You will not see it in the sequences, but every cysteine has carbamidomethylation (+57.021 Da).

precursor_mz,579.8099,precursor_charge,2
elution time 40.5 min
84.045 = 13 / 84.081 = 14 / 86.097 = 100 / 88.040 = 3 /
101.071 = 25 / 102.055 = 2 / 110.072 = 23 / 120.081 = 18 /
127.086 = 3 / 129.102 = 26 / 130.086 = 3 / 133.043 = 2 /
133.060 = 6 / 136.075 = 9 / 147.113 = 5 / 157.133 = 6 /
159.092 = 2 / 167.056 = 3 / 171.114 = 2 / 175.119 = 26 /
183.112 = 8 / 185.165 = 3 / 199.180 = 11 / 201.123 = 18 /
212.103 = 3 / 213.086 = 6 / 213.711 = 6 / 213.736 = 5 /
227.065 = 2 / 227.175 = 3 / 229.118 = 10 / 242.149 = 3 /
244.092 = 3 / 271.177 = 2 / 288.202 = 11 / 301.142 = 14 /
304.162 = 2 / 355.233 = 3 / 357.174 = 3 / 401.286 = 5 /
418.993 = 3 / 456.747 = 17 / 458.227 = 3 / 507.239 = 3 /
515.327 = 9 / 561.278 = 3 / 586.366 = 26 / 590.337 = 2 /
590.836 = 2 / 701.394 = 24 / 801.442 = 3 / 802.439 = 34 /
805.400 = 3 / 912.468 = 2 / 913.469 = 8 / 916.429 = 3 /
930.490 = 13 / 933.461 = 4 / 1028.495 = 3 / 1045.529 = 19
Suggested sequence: IDQTDANIIR
Chance of being right: 0.99
Could also be: none
Mods: none
Elemental formula: C48H83N15O18
Theoretical neutral mass: 1157.6041 Da
Intensity explained: 66%
Bond coverage: 9 of 9
Precursor neutral mass: 1157.605 Da
Residues whose order the peaks leave open: none
Ion assignments: 84.045 = Q-NH3 immonium, 86.097 = L/I immonium, 88.040 = D immonium, 101.071 = Q immonium, 175.119 = y1+, 199.180 = int(II-CO), 201.123 = a2+, 227.175 = int(II), 229.118 = b2+, 244.092 = int(DQ), 271.177 = y2-NH3+, 288.202 = y2+, 357.174 = b3+, 401.286 = y3+, 456.747 = y8-H2O++, 458.227 = b4+, 515.327 = y4+, 586.366 = y5+, 701.394 = y6+, 802.439 = y7+, 913.469 = y8-NH3+, 930.490 = y8+, 1028.495 = y9-NH3+, 1045.529 = y9+

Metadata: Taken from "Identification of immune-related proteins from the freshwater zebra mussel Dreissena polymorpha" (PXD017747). The sample analysed here came from Dreissena polymorpha. Protein cleavage by trypsin. For these measurements the instrument was Q Exactive HF.